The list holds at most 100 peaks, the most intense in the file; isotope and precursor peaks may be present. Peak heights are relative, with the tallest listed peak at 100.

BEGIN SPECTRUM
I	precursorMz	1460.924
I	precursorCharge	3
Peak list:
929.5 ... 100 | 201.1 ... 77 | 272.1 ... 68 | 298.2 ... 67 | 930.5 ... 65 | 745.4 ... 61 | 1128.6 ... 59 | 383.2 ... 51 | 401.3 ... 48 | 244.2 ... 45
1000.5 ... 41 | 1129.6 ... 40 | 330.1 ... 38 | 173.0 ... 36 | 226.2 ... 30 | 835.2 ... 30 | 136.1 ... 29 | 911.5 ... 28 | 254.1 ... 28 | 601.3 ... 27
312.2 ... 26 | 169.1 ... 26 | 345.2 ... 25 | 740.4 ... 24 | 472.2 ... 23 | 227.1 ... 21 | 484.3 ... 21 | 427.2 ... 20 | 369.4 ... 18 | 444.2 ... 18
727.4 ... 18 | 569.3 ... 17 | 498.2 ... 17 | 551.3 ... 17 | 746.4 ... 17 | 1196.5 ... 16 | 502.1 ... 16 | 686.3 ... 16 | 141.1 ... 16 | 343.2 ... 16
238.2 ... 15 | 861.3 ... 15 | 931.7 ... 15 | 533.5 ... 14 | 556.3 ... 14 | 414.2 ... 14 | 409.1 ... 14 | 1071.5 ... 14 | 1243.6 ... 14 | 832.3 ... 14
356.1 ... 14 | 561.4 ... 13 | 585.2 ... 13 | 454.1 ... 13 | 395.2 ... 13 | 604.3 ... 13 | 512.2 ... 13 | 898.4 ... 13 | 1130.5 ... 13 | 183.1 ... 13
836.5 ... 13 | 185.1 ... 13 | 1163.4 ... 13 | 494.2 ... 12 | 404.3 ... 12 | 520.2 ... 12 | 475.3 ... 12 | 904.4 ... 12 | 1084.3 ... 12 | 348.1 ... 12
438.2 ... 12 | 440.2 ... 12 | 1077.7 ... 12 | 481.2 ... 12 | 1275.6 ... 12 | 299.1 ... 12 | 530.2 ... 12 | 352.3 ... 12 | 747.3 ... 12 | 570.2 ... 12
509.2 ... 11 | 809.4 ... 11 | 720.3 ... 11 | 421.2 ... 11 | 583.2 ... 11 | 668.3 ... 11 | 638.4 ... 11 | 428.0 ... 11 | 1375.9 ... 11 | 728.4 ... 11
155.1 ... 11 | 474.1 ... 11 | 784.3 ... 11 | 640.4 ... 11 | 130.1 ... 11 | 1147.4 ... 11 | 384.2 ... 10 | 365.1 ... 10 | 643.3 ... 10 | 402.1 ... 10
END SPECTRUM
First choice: no reliable match

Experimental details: Sample species: Mus musculus. Note that the instrument was Orbitrap Fusion Lumos. MS2 resolution: low (0.5 m/z tolerance).